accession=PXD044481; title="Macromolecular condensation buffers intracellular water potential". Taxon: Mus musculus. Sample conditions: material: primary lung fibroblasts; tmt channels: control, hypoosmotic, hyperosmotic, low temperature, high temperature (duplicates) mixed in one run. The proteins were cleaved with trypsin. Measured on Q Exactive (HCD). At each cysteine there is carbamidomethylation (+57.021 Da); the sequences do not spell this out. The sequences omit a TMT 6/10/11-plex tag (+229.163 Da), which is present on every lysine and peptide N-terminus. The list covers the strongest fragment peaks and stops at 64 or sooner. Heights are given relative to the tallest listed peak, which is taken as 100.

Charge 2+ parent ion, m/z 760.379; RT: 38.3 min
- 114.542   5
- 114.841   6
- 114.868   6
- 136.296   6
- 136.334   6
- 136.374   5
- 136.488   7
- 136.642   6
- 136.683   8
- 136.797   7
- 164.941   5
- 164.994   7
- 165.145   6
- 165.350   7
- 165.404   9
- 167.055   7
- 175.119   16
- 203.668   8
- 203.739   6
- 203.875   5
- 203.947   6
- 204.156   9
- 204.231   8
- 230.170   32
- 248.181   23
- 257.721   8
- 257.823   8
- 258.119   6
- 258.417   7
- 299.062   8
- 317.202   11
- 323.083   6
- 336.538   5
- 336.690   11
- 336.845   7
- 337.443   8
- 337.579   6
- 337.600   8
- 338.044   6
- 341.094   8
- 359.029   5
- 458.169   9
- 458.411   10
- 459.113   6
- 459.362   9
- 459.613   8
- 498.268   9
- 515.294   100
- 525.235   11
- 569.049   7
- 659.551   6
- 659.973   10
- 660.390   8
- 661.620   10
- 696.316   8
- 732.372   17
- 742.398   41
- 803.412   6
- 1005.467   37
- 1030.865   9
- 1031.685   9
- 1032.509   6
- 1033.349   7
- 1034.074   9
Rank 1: SVNSDASDPGSVR
Certainty: very likely, 90%
Other possibilities: -
Chemical formula: C58[13C]4H103N18[15N]O25 | Theoretical neutral mass: 1518.7477 Da | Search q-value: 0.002 | Measured neutral mass: 1518.743 Da
Assignments: [(175.12, "y1"), (230.17, "tag ion"), (317.20, "b1"), (498.27, "y5-NH3"), (515.29, "y5"), (732.37, "b5"), (803.41, "b6"), (1005.47, "b8")]